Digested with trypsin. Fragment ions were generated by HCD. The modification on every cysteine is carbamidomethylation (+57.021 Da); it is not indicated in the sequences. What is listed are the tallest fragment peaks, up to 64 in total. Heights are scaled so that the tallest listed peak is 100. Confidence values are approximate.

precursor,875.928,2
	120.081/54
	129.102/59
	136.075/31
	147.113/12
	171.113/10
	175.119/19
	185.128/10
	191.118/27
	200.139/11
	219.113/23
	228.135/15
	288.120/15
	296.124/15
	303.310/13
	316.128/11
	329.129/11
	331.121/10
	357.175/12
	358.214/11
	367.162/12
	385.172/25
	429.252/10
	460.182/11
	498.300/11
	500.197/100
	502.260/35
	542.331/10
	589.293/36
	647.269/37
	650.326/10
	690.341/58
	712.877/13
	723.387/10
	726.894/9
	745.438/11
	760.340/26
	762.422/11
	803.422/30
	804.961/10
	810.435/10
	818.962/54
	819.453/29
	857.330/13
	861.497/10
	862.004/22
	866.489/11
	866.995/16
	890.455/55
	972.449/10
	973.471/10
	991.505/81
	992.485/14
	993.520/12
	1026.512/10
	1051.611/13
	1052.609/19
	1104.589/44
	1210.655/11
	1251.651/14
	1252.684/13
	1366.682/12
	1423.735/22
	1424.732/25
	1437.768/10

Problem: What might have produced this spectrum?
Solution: [Gln->pyro-Glu]-QTTADFLTSITSPTER
P(correct): 0.99

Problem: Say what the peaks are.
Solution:
ion	m/z
y1	175.119
y4	502.260
y5	589.293
y6	690.341
y7	803.422
y8	890.455
y9	991.505
y10	1104.589
y11	1251.651
y12	1366.682
b4	385.172
b5	500.197
b6	647.269
b7	760.340
b3-H2O	296.124
b4-H2O	367.162
a4	357.175
internal-TAD	288.120
immonium F	120.081

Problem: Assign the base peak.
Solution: At m/z 500.197: b5, corresponding to the first 5 residues (QTTAD), charge 1+.

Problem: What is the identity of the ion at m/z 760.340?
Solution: Ion b7 is the peak at m/z 760.340: the first 7 residues (QTTADFL), charge 1+.

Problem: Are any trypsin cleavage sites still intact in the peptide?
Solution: The peptide contains none.

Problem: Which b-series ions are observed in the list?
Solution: b4, b5, b6 and b7.